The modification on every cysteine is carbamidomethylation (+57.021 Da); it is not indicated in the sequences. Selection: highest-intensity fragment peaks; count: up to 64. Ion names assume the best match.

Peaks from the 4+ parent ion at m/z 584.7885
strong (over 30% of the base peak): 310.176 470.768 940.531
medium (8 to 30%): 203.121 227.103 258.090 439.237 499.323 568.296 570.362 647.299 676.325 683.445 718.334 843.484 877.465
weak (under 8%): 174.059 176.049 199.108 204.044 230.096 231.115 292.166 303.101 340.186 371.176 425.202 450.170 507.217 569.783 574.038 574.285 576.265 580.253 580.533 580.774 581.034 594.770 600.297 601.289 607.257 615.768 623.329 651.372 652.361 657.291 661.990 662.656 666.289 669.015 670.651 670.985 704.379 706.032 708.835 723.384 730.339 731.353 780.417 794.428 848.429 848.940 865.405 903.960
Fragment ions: a1+ 176.05, b1+ 204.04, y2-H2O+ 292.17, y2+ 310.18, PEL internal 340.19, y3+ 425.20, y7++ 439.24, b6++ 450.17, PELLD internal 568.30, b8++ 580.25, precursor-NH3++++ 580.53, b9-NH3++ 607.26, b9++ 615.77, y15+++ 623.33, y5+ 651.37, b10-H2O++ 657.29, b10++ 666.29, y16+++ 669.02, b16+++ 676.33, b11++ 730.34, y6+ 780.42, y7+ 877.47
Top candidate: (+43.01)-CQHCNRLFATKPELLDYK
Match probability: 99%
Precursor error: +2.0 ppm
Share of listed intensity explained: 33%
Bonds covered: 12 of 17
Protein match: Zinc finger MYM-type protein 4 (ZMYM4, Q5VZL5)
Species: Homo sapiens
Neutral mass: 2335.125 Da
Order not shown by the fragments: C4-R6, L7-F8, Y17-K18

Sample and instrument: The biological material was derived from Homo sapiens. Sample conditions: strain: U2OS; treatment: hydroxyurea; time: 24 h; extract: His10-SUMO-2 conjugate purification (denaturing). Protease for the digest: trypsin. Acquired with HCD fragmentation.